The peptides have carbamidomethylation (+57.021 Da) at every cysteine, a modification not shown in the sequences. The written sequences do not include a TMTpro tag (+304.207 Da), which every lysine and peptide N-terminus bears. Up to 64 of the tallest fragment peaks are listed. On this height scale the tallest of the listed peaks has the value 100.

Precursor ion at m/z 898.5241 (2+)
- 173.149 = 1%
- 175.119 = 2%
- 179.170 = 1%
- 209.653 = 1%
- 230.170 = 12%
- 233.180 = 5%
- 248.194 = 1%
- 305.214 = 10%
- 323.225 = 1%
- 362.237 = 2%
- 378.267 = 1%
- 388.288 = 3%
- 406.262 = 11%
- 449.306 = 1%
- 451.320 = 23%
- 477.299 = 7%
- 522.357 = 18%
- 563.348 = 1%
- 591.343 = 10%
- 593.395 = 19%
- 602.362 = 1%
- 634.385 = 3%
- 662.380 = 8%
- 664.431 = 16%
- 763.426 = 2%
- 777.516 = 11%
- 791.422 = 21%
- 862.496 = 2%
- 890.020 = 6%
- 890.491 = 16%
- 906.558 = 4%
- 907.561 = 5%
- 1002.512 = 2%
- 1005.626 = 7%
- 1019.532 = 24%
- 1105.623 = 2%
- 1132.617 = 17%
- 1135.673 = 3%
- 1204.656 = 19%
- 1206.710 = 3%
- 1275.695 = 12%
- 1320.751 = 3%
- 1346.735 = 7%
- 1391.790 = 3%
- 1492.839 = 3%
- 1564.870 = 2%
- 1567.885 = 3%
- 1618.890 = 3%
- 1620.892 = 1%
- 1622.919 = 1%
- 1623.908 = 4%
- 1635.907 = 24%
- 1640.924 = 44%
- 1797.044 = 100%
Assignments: y1 +K at 451.320, y2 +A at 522.357, y3 +A at 593.395, y4 +A at 664.431, y5 +L at 777.516, y6 +E at 906.558, y7 +V at 1005.626, b1 +T at 406.262, b2 +A at 477.299, b3 +N at 591.343, b4 +A at 662.380, b5 +E at 791.422, b6 +V at 890.491, b7 +E at 1019.532, b8 +L at 1132.617, b7-17 at 1002.512, a1 at 378.267, a2 at 449.306, a3 at 563.348, a4 at 634.385, a5 at 763.426, a6 at 862.496, cleaved tag at 305.214
Possible peptides:
1) TANAEVELAAAK [confident]
Elemental formula: C66[13C]14H136N16[15N]4O25
Theoretical neutral mass: 1795.0337 Da
Mass error: -0.0 ppm
Cleavages seen: 11 of 11
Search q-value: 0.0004
Stretches of unproven order: none

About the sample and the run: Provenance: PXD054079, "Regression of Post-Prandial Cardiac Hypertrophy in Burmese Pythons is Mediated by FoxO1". Sample source (organism): Python bivittatus. Experimental condition: material: heart ventricle tissue; mixed: pooled feeding timepoints (TMT multiplex). Proteins were proteolysed with trypsin. The spectra were recorded on Q Exactive HF-X. Multiply charged fragments may be listed at their singly charged m/z, since the data were charge-deconvoluted.